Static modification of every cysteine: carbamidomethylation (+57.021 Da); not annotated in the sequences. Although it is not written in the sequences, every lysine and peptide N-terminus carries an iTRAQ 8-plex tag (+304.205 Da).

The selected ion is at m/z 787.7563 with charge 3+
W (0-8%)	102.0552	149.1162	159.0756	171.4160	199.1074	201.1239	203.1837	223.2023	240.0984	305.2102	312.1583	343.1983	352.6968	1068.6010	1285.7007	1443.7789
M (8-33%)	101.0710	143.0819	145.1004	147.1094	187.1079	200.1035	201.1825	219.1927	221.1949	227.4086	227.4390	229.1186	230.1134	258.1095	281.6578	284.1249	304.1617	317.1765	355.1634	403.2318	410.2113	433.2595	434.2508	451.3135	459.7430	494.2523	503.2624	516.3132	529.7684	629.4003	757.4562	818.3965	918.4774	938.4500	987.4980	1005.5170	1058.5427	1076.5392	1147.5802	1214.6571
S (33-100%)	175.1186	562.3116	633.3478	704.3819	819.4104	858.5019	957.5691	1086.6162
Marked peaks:
mz,ion
175.1186,y1
304.1617,y2
403.2318,y3
516.3132,y4
629.4003,y5
757.4562,y6
858.5019,y7
957.5691,y8
1086.6162,y9
1214.6571,y10
1285.7007,y11
1443.7789,y13
434.2508,b1
562.3116,b2
633.3478,b3
704.3819,b4
819.4104,b5
918.4774,b6
1005.5170,b7
1076.5392,b8
1147.5802,b9
1068.6010,y9-H2O
987.4980,b7-H2O
1058.5427,b8-H2O
143.0819,int AA
159.0756,int SA
187.1079,int VS
200.1035,int QA
201.1239,int VT
229.1186,int EV
230.1134,int TQ
240.0984,int QE-H2O
258.1095,int QE
343.1983,int TQL
101.0710,Q immonium
102.0552,E immonium
305.2102,intact tag
Call: EQAADVSAAQEVTQLLVER 0.99
Formula: C93[13C]7H169N28[15N]O36 | Precursor error: -0.8 ppm | Share of listed intensity explained: 74% | Cleavages seen: 18 of 18 | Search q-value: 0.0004 | Measured neutral mass: 2360.247 Da

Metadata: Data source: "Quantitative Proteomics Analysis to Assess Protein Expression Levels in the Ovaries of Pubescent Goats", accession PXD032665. The analysed material came from Capra hircus. The protein sample was treated with trypsin for digestion. Acquired on Q Exactive HF.